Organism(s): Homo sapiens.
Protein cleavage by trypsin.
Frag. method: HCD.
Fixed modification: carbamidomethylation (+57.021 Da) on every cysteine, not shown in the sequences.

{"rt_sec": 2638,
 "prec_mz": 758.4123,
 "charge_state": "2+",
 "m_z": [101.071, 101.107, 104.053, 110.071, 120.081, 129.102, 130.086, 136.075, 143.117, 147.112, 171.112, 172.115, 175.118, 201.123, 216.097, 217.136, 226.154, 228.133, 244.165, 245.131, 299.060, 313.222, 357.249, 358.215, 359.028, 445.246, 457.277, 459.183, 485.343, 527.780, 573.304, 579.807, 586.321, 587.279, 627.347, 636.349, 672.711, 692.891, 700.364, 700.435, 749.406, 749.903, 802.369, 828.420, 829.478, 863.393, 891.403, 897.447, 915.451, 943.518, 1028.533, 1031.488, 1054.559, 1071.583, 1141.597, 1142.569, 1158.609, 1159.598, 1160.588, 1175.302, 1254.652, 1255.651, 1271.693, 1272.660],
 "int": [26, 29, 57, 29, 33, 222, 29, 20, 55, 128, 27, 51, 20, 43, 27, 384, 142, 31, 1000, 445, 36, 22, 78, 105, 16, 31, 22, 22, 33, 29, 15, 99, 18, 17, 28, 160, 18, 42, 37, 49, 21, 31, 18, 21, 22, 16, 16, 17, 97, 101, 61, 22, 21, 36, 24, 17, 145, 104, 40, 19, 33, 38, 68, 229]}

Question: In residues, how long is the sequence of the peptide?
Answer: Length: 13 residues.

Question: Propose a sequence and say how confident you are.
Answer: MLLSQNESQKIPK
Match confidence: confident

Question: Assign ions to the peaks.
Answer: 101.07: Imm-Q, 101.11: Imm-K, 104.05: Imm-M, 129.10: y1-18, 130.09: y1-17, 147.11: y1, 201.12: internal LS, 216.10: internal SQ, 217.14: a2, 226.15: y2-18, 244.17: y2, 245.13: b2, 357.25: y3, 358.22: b3, 445.25: b4, 457.28: internal SQKI, 459.18: internal SQNE, 485.34: y4, 527.78: y9-17(2+), 573.30: b5, 579.81: y10(2+), 627.35: y11-18(2+), 636.35: y11(2+), 692.89: y12(2+), 700.44: y6, 749.41: precursor-18(2+), 749.90: precursor-17(2+), 829.48: y7, 943.52: y8, 1031.49: b9, 1054.56: y9-17, 1071.58: y9, 1158.61: y10, 1254.65: b11-18, 1255.65: b11-18 13C, 1271.69: y11, 1272.66: b11

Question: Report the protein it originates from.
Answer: UPF0711 protein C18orf21 (C18orf21, Q32NC0), residues 192 to 204.